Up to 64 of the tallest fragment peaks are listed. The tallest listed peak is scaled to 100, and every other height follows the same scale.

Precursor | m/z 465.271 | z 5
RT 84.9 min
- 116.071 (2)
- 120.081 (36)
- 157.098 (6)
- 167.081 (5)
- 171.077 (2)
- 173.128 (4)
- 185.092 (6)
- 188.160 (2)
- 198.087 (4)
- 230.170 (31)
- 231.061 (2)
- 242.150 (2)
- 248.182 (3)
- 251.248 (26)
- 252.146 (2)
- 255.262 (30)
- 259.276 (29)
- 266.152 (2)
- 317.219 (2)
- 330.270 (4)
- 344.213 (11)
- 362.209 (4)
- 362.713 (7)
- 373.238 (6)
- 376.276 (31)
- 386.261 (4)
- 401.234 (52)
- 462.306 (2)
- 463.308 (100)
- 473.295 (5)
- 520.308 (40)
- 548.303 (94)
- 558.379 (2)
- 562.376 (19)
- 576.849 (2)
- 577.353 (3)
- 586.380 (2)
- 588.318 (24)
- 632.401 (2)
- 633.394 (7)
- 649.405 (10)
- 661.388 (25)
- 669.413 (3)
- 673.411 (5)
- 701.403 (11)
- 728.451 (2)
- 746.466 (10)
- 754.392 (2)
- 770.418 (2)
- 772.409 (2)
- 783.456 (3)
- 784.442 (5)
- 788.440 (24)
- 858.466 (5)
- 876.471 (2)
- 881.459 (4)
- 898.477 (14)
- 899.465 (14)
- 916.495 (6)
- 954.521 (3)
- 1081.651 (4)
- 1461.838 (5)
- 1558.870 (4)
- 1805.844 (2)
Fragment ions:
y1	376.276
y2	463.308
y3	562.376
y4	649.405
y5	746.466
b1	344.213
b2	401.234
b3	548.303
b4	661.388
b6	876.471
b9	1461.838
y5-H2O	728.451
b6-H2O	858.466
b10-H2O	1558.870
a2	373.238
a3	520.308
a4	633.394
internal PS-CO	157.098
internal PS-H2O	167.081
internal PS	185.092
internal DD	231.061
internal IQ	242.150
internal K(+229.16)D	473.295
internal SLK(+229.16)	558.379
internal LK(+229.16)D	586.380
internal K(+229.16)DD	588.318
internal SLK(+229.16)D	673.411
internal LK(+229.16)DD	701.403
Imm-F	120.081
intact tag	230.170
Candidate: (+229.16)-NGFIQSLK(+229.16)DDPSVSK(+229.16) 0.99
PTMs: a TMT 6/10/11-plex tag on the N-terminus, a TMT 6/10/11-plex tag on K8 and a TMT 6/10/11-plex tag on K15 | Elemental formula: C95[13C]12H175N22[15N]3O31 | Monoisotopic mass: 2321.3199 Da | Matched intensity: 72% | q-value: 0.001 | From protein: Immunoglobulin G-binding protein A (spa, P38507) | Position in protein: 297-311 | Species: Staphylococcus aureus

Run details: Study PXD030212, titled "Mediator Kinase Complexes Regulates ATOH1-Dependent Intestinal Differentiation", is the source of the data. This one is from Mus musculus. Conditions of this sample: material: small intestinal organoids. Peptides were generated by digestion with trypsin. MS/MS acquired on Orbitrap Exploris 480.